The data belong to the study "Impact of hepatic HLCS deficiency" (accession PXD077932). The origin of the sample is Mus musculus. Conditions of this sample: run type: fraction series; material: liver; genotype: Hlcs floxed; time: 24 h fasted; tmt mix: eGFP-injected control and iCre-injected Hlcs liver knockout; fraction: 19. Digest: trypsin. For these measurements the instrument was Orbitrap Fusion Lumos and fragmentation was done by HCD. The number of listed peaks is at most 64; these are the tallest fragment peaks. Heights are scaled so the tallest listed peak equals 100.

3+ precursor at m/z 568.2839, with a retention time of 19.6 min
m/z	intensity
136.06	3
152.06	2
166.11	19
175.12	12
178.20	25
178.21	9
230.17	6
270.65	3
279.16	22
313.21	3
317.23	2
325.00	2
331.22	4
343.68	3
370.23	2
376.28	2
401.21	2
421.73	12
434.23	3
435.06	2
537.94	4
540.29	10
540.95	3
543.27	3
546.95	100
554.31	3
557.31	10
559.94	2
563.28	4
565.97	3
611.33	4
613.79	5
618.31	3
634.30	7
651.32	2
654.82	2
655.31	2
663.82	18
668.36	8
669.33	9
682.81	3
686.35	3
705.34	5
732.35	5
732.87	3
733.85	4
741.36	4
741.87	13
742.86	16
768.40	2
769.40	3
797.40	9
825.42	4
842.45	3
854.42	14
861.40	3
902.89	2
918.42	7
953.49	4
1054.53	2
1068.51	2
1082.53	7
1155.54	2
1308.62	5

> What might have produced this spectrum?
{"[TMT6plex]-M[Oxidation]GPSGGEGVEPERR": 0.99}

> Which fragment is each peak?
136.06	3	unassigned
152.06	2	unassigned
166.11	19	y_2(2+)
175.12	12	y_1
178.20	25	unassigned
178.21	9	unassigned
230.17	6	intact tag
270.65	3	y_4-NH3(2+)
279.16	22	y_4(2+)
313.21	3	y_2-H2O
317.23	2	unassigned
325.00	2	unassigned
331.22	4	y_2
343.68	3	y_5(2+)
370.23	2	b_2-CH4SO
376.28	2	unassigned
401.21	2	unassigned
421.73	12	y_7(2+)
434.23	3	b_2
435.06	2	unassigned
537.94	4	unassigned
540.29	10	y_4-NH3
540.95	3	unassigned
543.27	3	y_10(2+)
546.95	100	precursor-CH4SO(3+)
554.31	3	b_4-CH4SO
557.31	10	y_4
559.94	2	unassigned
563.28	4	unassigned
565.97	3	unassigned
611.33	4	b_5-CH4SO
613.79	5	unassigned
618.31	3	b_4
634.30	7	unassigned
651.32	2	unassigned
654.82	2	y_13-H2O(2+)
655.31	2	y_13-NH3(2+)
663.82	18	y_13(2+)
668.36	8	b_6-CH4SO
669.33	9	y_5-NH3
682.81	3	unassigned
686.35	3	y_5
705.34	5	unassigned
732.35	5	b_6
732.87	3	unassigned
733.85	4	unassigned
741.36	4	unassigned
741.87	13	unassigned
742.86	16	unassigned
768.40	2	y_6-NH3
769.40	3	unassigned
797.40	9	b_7-CH4SO
825.42	4	y_7-NH3
842.45	3	y_7
854.42	14	b_8-CH4SO
861.40	3	b_7
902.89	2	unassigned
918.42	7	b_8
953.49	4	y_8-H2O
1054.53	2	unassigned
1068.51	2	y_10-NH3
1082.53	7	b_10-CH4SO
1155.54	2	y_11-NH3
1308.62	5	y_13-H2O

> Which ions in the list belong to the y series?
y1, y2, y4, y5, y7, y10 and y13.